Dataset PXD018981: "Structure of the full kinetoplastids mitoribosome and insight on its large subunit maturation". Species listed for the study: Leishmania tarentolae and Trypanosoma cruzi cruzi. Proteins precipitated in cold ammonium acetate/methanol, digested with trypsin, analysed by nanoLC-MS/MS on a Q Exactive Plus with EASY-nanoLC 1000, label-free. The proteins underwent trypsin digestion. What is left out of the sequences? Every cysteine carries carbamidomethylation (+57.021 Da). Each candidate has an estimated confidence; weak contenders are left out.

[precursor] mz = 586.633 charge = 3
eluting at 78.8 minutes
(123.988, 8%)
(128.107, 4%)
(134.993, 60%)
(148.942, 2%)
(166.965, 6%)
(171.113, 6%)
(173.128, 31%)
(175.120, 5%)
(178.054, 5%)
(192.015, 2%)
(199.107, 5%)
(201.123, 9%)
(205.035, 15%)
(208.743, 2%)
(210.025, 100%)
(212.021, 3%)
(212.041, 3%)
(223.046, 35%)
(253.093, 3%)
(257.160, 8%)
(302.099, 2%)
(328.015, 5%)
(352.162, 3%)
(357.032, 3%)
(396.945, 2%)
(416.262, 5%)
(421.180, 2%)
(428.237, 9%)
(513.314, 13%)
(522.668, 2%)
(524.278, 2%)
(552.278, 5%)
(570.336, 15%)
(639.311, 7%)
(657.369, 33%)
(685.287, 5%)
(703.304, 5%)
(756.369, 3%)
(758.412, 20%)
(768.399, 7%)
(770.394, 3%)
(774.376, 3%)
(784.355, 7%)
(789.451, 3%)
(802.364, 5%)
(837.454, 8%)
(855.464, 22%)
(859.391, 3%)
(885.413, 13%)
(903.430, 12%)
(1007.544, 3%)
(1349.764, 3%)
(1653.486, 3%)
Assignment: SIVDHSYTPTSGPLQR [99%]
PTMs: none
Calculated monoisotopic mass: 1756.8744 Da
Explained intensity: 45%
Bond coverage: 11 of 15
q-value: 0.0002
Observed mass: 1756.877 Da
Matched peaks:
mz,ion
171.113,internal TP-CO
173.128,a2
175.120,y1
199.107,internal TP
201.123,b2
253.093,internal DH
257.160,y4++
352.162,internal VDH
416.262,y3
428.237,y8++
513.314,y4
552.278,b5
570.336,y5
639.311,b6
657.369,y6
758.412,y7
774.376,a7
784.355,b7-H2O
802.364,b7
837.454,y8-H2O
855.464,y8
885.413,b8-H2O
903.430,b8